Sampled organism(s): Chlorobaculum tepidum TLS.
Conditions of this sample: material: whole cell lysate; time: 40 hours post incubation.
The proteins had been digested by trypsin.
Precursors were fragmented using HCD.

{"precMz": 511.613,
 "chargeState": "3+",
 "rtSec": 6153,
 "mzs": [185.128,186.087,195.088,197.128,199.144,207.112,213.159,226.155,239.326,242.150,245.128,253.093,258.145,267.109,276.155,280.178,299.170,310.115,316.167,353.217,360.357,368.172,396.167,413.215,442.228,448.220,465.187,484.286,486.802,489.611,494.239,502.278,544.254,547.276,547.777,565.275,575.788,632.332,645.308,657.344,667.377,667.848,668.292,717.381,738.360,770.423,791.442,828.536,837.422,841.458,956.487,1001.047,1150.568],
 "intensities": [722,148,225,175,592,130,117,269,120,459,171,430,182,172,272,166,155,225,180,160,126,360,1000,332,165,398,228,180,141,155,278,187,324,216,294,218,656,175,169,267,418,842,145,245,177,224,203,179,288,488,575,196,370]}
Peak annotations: 276.155 -> y_2; 413.215 -> y_3; 207.112 -> y_3^2; 544.254 -> y_4; 657.344 -> y_5; 770.423 -> y_6; 841.458 -> y_7; 956.487 -> y_8; 547.276 -> y_9^2; 1150.568 -> y_10; 575.788 -> y_10^2; 632.332 -> y_11^2; 667.848 -> y_12^2; 717.381 -> y_13^2; 199.144 -> b_2; 258.145 -> y_2-H2O; 242.150 -> internal-AIG; 310.115 -> internal-GHD; 547.777 -> y_9^2 M+1
Best hit: VVAIGHDALLMHEK - 99%
Modified residues: none
Monoisotopic mass: 1531.8181 Da
Bond coverage: 12 of 13
Protein: Cell shape-determining protein MreB (mreB-1, Q8KEY5)
Protein positions: 46-59
Taxon: Chlorobaculum tepidum